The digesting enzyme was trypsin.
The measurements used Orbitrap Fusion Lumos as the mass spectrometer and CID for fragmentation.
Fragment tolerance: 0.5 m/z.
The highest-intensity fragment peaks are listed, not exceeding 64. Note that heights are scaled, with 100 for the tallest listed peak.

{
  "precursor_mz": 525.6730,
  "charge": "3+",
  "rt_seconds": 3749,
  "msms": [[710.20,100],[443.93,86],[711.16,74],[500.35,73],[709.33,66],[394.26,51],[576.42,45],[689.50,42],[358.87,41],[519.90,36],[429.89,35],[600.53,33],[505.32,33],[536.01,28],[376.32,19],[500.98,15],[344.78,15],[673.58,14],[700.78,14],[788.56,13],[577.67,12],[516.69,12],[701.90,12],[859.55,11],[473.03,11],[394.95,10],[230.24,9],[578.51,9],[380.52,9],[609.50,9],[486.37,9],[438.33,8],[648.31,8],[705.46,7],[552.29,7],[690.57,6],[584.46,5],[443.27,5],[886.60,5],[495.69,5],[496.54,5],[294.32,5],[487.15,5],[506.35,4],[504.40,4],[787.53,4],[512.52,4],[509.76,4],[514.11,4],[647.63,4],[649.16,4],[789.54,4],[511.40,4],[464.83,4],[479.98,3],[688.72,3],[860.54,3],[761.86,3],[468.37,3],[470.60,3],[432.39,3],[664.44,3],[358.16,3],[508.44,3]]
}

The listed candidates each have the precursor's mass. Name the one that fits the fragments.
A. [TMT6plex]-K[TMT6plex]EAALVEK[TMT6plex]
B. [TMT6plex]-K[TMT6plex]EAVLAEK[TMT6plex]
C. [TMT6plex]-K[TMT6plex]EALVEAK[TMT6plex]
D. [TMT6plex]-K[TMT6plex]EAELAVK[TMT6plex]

Chosen: B ([TMT6plex]-K[TMT6plex]EAVLAEK[TMT6plex]).

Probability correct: 99%
Explained peaks: 443.93 is b4++ | 500.35 is b5++ | 394.26 is b3++ | 576.42 is y3 | 689.50 is y4 | 358.87 is b2++ | 519.90 is p-H2O+++ | 600.53 is b7++ | 505.32 is y2 | 536.01 is b6++ | 376.32 is y1 | 788.56 is y5 | 859.55 is y6 | 394.95 is y5++ | 690.57 is y4 13C | 886.60 is b4 | 506.35 is y2 13C | 787.53 is b3 | 789.54 is y5 13C | 860.54 is y6 13C